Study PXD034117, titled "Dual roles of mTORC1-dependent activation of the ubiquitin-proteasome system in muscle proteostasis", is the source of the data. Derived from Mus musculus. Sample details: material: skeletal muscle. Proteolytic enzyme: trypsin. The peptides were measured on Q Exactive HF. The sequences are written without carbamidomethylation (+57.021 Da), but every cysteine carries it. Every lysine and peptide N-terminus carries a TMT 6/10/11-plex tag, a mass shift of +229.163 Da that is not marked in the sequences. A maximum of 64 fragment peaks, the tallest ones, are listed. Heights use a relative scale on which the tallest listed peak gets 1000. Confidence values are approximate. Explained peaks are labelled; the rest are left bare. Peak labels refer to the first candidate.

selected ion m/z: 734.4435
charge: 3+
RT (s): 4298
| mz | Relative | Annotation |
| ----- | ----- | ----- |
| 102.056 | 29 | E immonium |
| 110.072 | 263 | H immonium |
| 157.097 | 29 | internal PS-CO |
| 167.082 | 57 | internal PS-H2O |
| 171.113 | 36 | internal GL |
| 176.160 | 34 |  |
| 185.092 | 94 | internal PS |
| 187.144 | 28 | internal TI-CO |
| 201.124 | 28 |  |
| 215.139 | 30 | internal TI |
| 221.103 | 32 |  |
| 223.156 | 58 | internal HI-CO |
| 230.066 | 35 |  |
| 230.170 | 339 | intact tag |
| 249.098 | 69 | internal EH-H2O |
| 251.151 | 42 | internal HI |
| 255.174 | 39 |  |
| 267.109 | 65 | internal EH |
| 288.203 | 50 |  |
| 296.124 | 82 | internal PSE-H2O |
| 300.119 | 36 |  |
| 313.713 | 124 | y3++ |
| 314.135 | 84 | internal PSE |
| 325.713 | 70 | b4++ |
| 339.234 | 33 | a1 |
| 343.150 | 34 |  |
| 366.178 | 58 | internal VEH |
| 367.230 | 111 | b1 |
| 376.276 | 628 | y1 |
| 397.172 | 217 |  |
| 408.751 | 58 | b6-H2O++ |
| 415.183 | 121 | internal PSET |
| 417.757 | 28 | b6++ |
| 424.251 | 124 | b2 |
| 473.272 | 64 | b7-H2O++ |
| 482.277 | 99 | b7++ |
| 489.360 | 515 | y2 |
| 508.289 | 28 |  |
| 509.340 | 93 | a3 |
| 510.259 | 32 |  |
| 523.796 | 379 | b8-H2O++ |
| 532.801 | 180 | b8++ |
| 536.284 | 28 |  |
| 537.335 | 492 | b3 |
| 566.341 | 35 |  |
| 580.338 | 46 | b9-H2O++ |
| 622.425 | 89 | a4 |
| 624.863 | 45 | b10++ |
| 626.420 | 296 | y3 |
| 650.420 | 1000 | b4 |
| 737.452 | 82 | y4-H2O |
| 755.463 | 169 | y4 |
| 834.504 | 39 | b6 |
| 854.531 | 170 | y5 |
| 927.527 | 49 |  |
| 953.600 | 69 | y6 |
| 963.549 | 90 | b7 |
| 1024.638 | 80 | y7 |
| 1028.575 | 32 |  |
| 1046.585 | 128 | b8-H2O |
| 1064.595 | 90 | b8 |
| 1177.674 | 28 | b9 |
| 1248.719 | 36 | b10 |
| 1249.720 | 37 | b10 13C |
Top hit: HGLLPSETIAVVEHIK (prob. 0.99)
Modifications: only the fixed ones | Formula: C95[13C]8H171N23[15N]2O27 | Calculated mass: 2200.2985 Da | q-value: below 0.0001 | Protein: Pyridoxal phosphate homeostasis protein (Plpbp, Q9Z2Y8) | Order taken from the database: P5-S6